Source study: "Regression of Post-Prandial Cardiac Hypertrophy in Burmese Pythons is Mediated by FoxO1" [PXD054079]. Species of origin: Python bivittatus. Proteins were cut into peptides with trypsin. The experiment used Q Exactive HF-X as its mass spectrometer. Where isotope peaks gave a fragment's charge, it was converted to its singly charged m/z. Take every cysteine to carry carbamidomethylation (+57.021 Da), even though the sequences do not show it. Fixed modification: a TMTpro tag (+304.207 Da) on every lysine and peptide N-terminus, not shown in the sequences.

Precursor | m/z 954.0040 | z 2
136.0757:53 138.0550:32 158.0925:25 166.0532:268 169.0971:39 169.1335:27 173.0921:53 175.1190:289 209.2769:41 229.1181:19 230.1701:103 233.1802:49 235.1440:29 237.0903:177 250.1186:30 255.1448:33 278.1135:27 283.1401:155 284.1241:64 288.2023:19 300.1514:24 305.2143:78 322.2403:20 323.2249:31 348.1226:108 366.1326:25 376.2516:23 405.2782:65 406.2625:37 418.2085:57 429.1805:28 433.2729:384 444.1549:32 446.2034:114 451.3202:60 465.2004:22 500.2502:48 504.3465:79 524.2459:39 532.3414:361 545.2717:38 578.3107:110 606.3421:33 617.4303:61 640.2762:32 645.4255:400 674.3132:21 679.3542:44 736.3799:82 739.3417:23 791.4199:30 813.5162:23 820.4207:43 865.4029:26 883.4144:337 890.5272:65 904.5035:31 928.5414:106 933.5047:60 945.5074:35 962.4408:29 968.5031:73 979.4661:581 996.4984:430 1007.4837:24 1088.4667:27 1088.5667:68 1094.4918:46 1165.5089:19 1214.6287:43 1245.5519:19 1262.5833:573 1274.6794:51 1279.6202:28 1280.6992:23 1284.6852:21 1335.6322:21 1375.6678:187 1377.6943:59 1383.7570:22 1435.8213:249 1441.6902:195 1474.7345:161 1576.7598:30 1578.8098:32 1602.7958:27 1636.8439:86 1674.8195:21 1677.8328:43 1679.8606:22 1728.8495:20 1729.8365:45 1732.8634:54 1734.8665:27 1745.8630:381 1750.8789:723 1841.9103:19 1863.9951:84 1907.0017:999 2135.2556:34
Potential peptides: {"QVLPADCPVVYADR": "99%"}
Modified residues: only the fixed ones; Elemental formula: C78[13C]7H136N20[15N]2O25S; Precursor mass error: -0.5 ppm; Explained intensity: 46%; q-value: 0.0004; Protein match: LIM and cysteine-rich domains protein 1 (LMCD1, A0A9F2W8G5); Species: Python bivittatus
Interpreted peaks: 175.1190 = y1; 524.2459 = y4; 979.4661 = y8; 1094.4918 = y9; 1262.5833 = y11; 1375.6678 = y12; 1474.7345 = y13; 433.2729 = b1; 532.3414 = b2; 645.4255 = b3; 813.5162 = b5; 928.5414 = b6; 1088.5667 = b7; 1284.6852 = b9; 1383.7570 = b10; 158.0925 = y1-NH3; 962.4408 = y8-NH3; 1245.5519 = y11-NH3; 405.2782 = a1; 504.3465 = a2; 617.4303 = a3; 1907.0017 = precursor; 284.1241 = internal PAD; 444.1549 = internal PADC; 640.2762 = internal PADCPV; 136.0757 = immonium Y; 305.2143 = cleaved tag